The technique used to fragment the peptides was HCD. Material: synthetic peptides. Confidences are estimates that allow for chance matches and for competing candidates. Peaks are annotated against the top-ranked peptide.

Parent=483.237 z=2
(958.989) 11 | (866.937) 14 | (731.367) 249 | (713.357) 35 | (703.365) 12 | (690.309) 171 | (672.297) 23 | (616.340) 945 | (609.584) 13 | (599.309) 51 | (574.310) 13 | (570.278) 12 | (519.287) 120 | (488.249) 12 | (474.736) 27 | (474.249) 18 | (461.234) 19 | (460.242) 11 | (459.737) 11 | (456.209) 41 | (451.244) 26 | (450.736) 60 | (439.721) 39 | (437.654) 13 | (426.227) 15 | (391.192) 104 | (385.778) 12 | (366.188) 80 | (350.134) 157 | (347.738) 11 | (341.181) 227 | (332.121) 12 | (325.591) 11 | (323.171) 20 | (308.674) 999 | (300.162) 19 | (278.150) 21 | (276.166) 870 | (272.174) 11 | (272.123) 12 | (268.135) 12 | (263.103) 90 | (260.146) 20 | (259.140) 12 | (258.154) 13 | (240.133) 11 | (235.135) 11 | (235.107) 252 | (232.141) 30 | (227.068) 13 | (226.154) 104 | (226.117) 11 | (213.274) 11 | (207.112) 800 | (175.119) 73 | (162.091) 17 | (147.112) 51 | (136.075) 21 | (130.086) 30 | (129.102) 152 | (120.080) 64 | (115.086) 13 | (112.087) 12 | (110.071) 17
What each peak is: 175.119 is y1, 276.166 is y2, 391.192 is y3, 519.287 is y4, 260.146 is y4^2+, 616.340 is y5, 308.674 is y5^2+, 731.367 is y6, 366.188 is y6^2+, 439.721 is y7^2+, 235.107 is b2, 350.134 is b3, 690.309 is b6, 258.154 is y2-H2O, 259.140 is y2-NH3, 599.309 is y5-NH3, 300.162 is y5-NH3^2+, 713.357 is y6-H2O, 332.121 is b3-H2O, 672.297 is b6-H2O, 207.112 is a2, 226.154 is int(PK), 263.103 is int(FD), 341.181 is int(DPK), 456.209 is int(DPKD), 488.249 is int(FDPK), 112.087 is Imm-R-NH3, 120.080 is Imm-F
Assignment: SFDPKDTR
Certainty: 0.99
Formula: C41H64N12O15
Intensity explained: 88%
Bonds covered: 7 of 7
Neutral mass: 964.459 Da